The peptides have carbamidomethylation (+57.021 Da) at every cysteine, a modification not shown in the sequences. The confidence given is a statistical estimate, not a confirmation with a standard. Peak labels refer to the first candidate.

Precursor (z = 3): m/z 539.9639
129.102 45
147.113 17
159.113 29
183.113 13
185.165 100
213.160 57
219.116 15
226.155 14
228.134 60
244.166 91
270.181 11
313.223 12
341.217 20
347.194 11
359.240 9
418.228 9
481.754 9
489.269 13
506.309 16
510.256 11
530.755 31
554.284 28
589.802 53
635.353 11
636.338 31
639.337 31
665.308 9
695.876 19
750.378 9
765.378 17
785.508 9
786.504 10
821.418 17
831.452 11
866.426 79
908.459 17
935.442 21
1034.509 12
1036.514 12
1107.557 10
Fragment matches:
y2: 244.166
b3: 228.134
y10++: 589.802
y1-H2O: 129.102
y11++: 639.337
y9++: 554.284
b4: 341.217
y12++: 695.876
y1: 147.113
y7: 908.459
y2-H2O: 226.155
y8: 1036.514
a4: 313.223
y8-NH3++: 510.256
int(GVL): 270.181
y9: 1107.557
Top candidate: AGVLVAAQNCYKVPK
Est. probability: 0.99
Mods: only the fixed ones | Theoretical neutral mass: 1616.8708 Da | Error: -0.6 ppm | Backbone bonds with an ion: 8 of 14 | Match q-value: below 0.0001 | From protein: Triosephosphate isomerase (tpi-1, Q10657) | Residues: 56-70 | Species: Caenorhabditis elegans | Precursor neutral mass: 1616.870 Da | Residues whose order the peaks leave open: A1-V3, N9-V13
Likely interfering peptide: QEADEFALR, 2+, precursor 539.76. Ions: y3 359.240, y4 506.309, y5 635.353, y6 750.378, y7 821.418

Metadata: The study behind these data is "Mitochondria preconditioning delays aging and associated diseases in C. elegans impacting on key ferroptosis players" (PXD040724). Derived from Caenorhabditis elegans. Experimental condition: material: whole worms; extract: tryptic digest of worm lysate. Peptides were produced with trypsin as the protease. The mass spectrometer used for acquisition was Q Exactive.